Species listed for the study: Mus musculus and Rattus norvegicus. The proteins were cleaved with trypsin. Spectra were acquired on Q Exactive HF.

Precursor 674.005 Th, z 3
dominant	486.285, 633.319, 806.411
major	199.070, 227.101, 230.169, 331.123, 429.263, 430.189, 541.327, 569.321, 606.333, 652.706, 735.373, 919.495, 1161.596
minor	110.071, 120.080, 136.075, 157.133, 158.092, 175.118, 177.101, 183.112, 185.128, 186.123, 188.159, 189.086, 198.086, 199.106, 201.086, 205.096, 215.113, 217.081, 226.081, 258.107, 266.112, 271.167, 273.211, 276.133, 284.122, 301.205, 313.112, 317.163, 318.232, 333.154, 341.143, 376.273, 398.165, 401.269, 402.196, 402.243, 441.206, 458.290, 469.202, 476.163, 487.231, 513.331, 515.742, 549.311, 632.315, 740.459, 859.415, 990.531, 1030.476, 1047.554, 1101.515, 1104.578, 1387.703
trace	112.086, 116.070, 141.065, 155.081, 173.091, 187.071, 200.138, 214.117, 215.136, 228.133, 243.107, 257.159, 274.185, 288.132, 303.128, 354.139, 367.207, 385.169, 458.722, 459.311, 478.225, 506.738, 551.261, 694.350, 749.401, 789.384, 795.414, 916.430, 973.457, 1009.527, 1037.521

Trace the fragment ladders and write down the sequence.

The precursor at m/z 674.005, charge 3+, has a neutral mass of 2018.993 Da.

The y series goes from the C-terminus, and its starting value is water plus a proton (19.018):
y1 175.118: +156.100 = R
y2 274.185: +99.067 = V
y3 402.243: +128.058 = Q
y4 549.311: +147.068 = F
y5 606.333: +57.022 = G
y6 735.373: +129.040 = E
y7 806.411: +71.038 = A
y8 919.495: +113.084 = L/I
y9 990.531: +71.036 = A
y10 1047.554: +57.023 = G
y11 1104.578: +57.024 = G
y12 1161.596: +57.018 = G
Last y -> MH+ (whole peptide): 858.40 = an unassigned stretch

b series from the N-terminal end, starting value H+ (1.007):
b1 301.205: +300.198 = A with the terminal +229.16
b2 429.263: +128.058 = Q
b3 486.285: +57.022 = G
b4 633.319: +147.034 = M(+15.99)
b6 859.415: +226.096 = possibly E + P
b7 916.430: +57.015 = G
b8 973.457: +57.027 = G
b9 1030.476: +57.019 = G
b10 1101.515: +71.039 = A

Together the steps give (+229.16)-AQGM(+15.99)(226.096 Da)GGGALAEGFQVR, with each open stretch written as its mass. L = Leu or Ile.

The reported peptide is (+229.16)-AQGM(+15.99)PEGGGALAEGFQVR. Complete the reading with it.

The gap of 226.096 is PE, calculated 226.095.
The whole peptide comes to 2019.005 Da, against 2018.993 measured.

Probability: 99%
Assignments:
| m/z | ion |
|---|---|
| 175.118 | y1 +R |
| 274.185 | y2 +V |
| 402.243 | y3 +Q |
| 549.311 | y4 +F |
| 606.333 | y5 +G |
| 735.373 | y6 +E |
| 806.411 | y7 +A |
| 919.495 | y8 +L |
| 990.531 | y9 +A |
| 1047.554 | y10 +G |
| 1104.578 | y11 +G |
| 1161.596 | y12 +G |
| 694.350 | y14²⁺ +PE |
| 301.205 | b1 +(+229.16)-A |
| 429.263 | b2 +Q |
| 486.285 | b3 +G |
| 633.319 | b4 +M(+15.99) |
| 859.415 | b6 +PE |
| 916.430 | b7 +G |
| 973.457 | b8 +G |
| 1030.476 | b9 +G |
| 1101.515 | b10 +A |
| 158.092 | y1-NH3 |
| 257.159 | y2-NH3 |
| 789.384 | y7-NH3 |
| 569.321 | b4-CH4SO |
| 795.414 | b6-CH4SO |
| 1037.521 | b10-CH4SO |
| 273.211 | a1 |
| 401.269 | a2 |
| 458.290 | a3 |
| 157.133 | internal AL-CO |
| 173.091 | internal AE-CO |
| 177.101 | internal GF-CO |
| 185.128 | internal AL |
| 187.071 | internal EG |
| 199.106 | internal PE-CO |
| 200.138 | internal QV-CO |
| 201.086 | internal AE |
| 205.096 | internal GF |
| 227.101 | internal PE |
| 228.133 | internal QV |
| 243.107 | internal GGGA |
| 258.107 | internal AEG |
| 266.112 | internal PEG-H2O |
| 276.133 | internal FQ |
| 284.122 | internal PEG |
| 333.154 | internal GFQ |
| 341.143 | internal PEGG |
| 398.165 | internal PEGGG |
| 469.202 | internal PEGGGA |
| 112.086 | immonium R-NH3 |
| 120.080 | immonium F |
| 230.169 | cleaved tag |